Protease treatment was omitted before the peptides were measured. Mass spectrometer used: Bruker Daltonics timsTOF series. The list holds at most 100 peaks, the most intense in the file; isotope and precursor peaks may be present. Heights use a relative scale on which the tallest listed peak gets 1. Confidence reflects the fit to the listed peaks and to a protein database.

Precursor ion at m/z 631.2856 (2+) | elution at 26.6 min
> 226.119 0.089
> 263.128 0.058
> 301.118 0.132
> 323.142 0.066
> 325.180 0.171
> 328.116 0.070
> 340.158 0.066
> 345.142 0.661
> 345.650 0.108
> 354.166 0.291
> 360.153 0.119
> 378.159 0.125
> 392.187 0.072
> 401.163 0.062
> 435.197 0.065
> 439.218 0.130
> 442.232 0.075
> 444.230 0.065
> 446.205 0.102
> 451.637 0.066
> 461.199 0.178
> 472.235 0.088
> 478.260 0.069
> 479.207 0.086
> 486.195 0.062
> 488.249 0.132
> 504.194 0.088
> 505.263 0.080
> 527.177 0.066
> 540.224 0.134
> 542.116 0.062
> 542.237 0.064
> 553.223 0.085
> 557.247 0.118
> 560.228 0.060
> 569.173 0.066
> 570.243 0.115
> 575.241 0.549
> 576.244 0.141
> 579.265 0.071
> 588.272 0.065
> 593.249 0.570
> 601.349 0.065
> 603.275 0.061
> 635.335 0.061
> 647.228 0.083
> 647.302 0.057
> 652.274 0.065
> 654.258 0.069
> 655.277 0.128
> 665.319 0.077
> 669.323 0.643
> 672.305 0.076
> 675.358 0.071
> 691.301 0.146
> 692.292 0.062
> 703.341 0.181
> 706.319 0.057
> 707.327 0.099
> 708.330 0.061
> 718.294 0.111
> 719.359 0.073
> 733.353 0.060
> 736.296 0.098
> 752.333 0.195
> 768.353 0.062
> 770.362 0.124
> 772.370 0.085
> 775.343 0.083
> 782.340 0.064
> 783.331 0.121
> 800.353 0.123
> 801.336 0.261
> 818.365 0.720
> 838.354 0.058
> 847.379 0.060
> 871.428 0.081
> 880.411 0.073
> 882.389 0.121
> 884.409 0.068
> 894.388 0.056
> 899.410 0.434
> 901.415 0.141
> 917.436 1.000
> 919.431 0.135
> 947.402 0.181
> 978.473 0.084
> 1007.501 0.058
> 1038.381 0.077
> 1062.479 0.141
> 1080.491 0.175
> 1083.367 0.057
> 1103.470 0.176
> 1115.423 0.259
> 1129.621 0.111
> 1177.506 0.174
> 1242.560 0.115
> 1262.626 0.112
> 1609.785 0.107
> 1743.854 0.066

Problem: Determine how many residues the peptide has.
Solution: Peptide length = 10 residues.

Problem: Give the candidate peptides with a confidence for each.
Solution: FTETNPQVYY
Chance of being right: 99%

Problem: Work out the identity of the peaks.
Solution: 226.119 internal PQ, 325.180 internal PQV, 340.158 internal NPQ, 345.142 y2+, 360.153 b3-H2O+, 378.159 b3+, 461.199 b4-H2O+, 479.207 b4+, 488.249 internal PQVY, 575.241 b5-H2O+, 576.244 b5-H2O+ M+1, 593.249 b5+, 652.274 y5-NH3+, 669.323 y5+, 672.305 b6-H2O+, 800.353 b7-H2O+, 801.336 b7-NH3+, 818.365 b7+, 884.409 y7+, 899.410 b8-H2O+, 917.436 b8+, 1062.479 b9-H2O+, 1080.491 b9+

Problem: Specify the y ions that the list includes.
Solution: y2, y5 and y7.